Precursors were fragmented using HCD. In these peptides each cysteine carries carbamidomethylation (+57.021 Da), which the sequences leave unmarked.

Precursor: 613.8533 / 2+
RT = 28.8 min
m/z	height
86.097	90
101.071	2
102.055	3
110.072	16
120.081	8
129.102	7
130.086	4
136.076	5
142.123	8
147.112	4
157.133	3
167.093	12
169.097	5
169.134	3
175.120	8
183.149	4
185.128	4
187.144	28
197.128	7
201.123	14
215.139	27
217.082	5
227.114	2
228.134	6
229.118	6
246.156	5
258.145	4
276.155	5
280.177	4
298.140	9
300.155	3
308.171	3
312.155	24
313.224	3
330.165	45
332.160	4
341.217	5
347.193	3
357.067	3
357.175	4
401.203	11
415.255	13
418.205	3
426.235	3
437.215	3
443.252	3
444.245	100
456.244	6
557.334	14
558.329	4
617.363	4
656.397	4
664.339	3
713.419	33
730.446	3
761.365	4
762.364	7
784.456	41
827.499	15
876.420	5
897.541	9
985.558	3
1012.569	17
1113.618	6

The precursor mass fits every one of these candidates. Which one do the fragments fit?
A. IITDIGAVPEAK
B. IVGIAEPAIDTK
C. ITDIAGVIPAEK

Answer: C

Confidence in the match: 99%
Fragment assignments: 86.10 imm L/I, 102.06 imm E, 129.10 y1-H2O, 130.09 y1-NH3, 147.11 y1, 157.13 internal IA-CO, 169.10 internal PA, 185.13 internal IA, 187.14 a2, 197.13 b2-H2O, 201.12 internal DI-CO, 215.14 b2, 217.08 internal TD, 228.13 internal AGV, 229.12 internal DI, 258.15 y2-H2O, 276.16 y2, 298.14 internal PAE, 300.16 internal DIA, 312.16 b3-H2O, 330.17 b3, 341.22 internal IAGV, 347.19 y3, 357.18 internal DIAG, 401.20 internal TDIA, 415.26 a4, 426.24 y4-H2O, 443.25 b4, 444.25 y4, 557.33 y5, 656.40 y6, 713.42 y7, 784.46 y8, 897.54 y9, 1012.57 y10, 1113.62 y11